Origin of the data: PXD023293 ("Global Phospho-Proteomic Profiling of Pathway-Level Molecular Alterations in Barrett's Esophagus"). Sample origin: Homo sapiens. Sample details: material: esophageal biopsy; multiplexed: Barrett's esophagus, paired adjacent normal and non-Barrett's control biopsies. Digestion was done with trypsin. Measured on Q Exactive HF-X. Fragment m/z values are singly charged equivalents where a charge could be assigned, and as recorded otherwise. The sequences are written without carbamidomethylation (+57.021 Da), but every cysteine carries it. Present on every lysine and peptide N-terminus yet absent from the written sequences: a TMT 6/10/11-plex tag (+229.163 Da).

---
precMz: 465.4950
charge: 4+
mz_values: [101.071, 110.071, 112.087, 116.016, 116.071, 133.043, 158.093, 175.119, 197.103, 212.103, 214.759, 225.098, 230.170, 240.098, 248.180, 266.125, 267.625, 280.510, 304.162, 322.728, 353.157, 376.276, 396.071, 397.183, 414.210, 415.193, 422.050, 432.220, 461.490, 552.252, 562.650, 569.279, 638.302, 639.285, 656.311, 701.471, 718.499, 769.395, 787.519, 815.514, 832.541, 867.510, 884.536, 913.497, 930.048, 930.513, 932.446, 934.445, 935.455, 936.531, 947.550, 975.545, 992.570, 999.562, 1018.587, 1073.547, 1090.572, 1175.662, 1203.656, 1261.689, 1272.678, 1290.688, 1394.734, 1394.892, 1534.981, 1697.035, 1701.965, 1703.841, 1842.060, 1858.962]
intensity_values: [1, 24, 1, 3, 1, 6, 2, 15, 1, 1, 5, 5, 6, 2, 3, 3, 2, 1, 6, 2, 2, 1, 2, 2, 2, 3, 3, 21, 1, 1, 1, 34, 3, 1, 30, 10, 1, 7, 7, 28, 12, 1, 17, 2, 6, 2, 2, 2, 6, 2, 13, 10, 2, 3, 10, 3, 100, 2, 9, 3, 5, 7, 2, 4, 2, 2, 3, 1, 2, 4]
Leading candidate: KGGNCDLSHQER
Chance of being right: 99%
PTMs: only the fixed ones; Formula: C70[13C]8H129N23[15N]2O25S; Cleavages seen: 10 of 11; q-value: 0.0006; Organism: Homo sapiens
Interpreted peaks: 101.071 [immonium Q] | 110.071 [immonium H] | 112.087 [immonium R-NH3] | 133.043 [immonium C(cam)] | 158.093 [y1-NH3] | 175.119 [y1] | 197.103 [int. SH-CO] | 225.098 [int. SH] | 230.170 [cleaved tag] | 266.125 [int. HQ] | 304.162 [y2] | 322.728 [b2++] | 353.157 [int. SHQ] | 414.210 [y3-H2O] | 415.193 [y3-NH3] | 432.220 [y3] | 552.252 [y4-NH3] | 569.279 [y4] | 638.302 [y5-H2O] | 639.285 [y5-NH3] | 656.311 [y5] | 701.471 [b3] | 769.395 [y6] | 787.519 [a4] | 815.514 [b4] | 947.550 [a5] | 975.545 [b5] | 1073.547 [b6-NH3] | 1090.572 [b6] | 1175.662 [a7] | 1203.656 [b7] | 1272.678 [b8-H2O] | 1290.688 [b8] | 1858.962 [precursor]